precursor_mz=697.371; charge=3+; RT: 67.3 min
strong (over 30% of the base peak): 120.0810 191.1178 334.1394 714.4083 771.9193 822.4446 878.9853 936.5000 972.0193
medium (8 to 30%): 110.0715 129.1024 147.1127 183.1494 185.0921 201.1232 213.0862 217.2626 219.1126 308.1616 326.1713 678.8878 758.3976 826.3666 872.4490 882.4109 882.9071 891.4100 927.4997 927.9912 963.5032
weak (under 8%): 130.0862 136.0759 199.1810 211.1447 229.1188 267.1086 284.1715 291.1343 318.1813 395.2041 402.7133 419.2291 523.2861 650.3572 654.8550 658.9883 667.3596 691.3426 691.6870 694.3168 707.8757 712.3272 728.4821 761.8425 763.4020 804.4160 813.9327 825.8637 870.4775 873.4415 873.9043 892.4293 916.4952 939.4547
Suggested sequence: FADLTDAASRNAELLRQAK, 99%
PTMs: none | Theoretical neutral mass: 2089.0916 Da | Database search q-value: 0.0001 | Protein: Glial fibrillary acidic protein (Gfap, P03995) | Precursor neutral mass: 2089.091 Da | Order taken from the database: A8-E13, L14-A18
Explained peaks:
120.0810	F immonium
129.1024	y1-H2O
130.0862	y1-NH3
147.1127	y1
191.1178	a2
201.1232	y2-NH3
219.1126	b2
229.1188	int DL
334.1394	b3
678.8878	y12²⁺
714.4083	y13²⁺
728.4821	y6
763.4020	y14-NH3²⁺
771.9193	y14²⁺
813.9327	y15-NH3²⁺
822.4446	y15²⁺
870.4775	y16-NH3²⁺
878.9853	y16²⁺
927.4997	y17-H2O²⁺
936.5000	y17²⁺
963.5032	b18-H2O²⁺
972.0193	y18²⁺

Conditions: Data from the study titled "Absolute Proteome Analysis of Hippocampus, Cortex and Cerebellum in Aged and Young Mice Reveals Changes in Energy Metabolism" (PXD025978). Source organism: Mus musculus. Recorded for this sample: strain: C57BL/10J; extract: SDS lysate, MED FASP LysC and trypsin digest. Digestion enzyme: trypsin. Peptides were fragmented with HCD and the spectra were recorded on Q Exactive HF.